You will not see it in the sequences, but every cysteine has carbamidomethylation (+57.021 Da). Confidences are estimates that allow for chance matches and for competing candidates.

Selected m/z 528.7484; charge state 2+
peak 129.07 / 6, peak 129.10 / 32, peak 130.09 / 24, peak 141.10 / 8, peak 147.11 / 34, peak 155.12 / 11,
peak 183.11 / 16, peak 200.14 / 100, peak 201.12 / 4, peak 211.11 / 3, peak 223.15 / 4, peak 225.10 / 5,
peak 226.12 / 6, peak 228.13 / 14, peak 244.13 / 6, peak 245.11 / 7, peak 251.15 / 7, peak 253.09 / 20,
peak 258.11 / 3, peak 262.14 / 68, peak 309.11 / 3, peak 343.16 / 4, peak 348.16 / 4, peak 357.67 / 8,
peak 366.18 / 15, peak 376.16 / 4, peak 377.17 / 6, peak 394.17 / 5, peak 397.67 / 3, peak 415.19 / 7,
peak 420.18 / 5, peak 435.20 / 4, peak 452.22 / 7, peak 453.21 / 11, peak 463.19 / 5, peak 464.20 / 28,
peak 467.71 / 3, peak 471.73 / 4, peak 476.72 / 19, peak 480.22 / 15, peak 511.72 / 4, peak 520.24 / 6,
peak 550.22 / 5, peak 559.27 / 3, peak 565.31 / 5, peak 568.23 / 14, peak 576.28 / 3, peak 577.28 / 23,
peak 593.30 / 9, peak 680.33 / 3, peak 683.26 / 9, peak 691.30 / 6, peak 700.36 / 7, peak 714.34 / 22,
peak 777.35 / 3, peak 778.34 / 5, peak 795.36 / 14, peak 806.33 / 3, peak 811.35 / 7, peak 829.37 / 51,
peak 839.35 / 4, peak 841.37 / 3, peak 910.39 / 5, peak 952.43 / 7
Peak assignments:
y(1)-H2O	129.10
y(1)-NH3	130.09
y(1)	147.11
int. LS-H2O	183.11
a(2)	200.14
int. LS	201.12
b(2)-NH3	211.11
int. HL-CO	223.15
int. DH-CO	225.10
b(2)	228.13
y(2)-H2O	244.13
y(2)-NH3	245.11
int. HL	251.15
int. DH	253.09
y(2)	262.14
b(3)	343.16
y(6)²⁺	357.67
int. IDH	366.18
y(3)	377.17
y(7)²⁺	415.19
a(4)	452.22
int. DHLS	453.21
b(4)-NH3	463.19
y(4)	464.20
y(8)²⁺	471.73
b(4)	480.22
prec-NH3²⁺	520.24
y(5)-H2O	559.27
a(5)	565.31
b(5)-NH3	576.28
y(5)	577.28
b(5)	593.30
b(6)	680.33
y(6)	714.34
b(7)-H2O	777.35
b(7)-NH3	778.34
b(7)	795.36
y(7)-H2O	811.35
y(7)	829.37
b(8)	910.39
Call: NIDHLSDDK (high)
Calculated mass: 1055.4884 Da | Error: -5.8 ppm | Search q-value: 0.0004 | Protein match: Troponin T, fast skeletal muscle (Tnnt3, Q9QZ47) | Protein's organism: Mus musculus | Stretches of unproven order: none

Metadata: The sample was taken from Mus musculus. Cleaved with trypsin. Note that the data were acquired on Q Exactive HF with HCD fragmentation.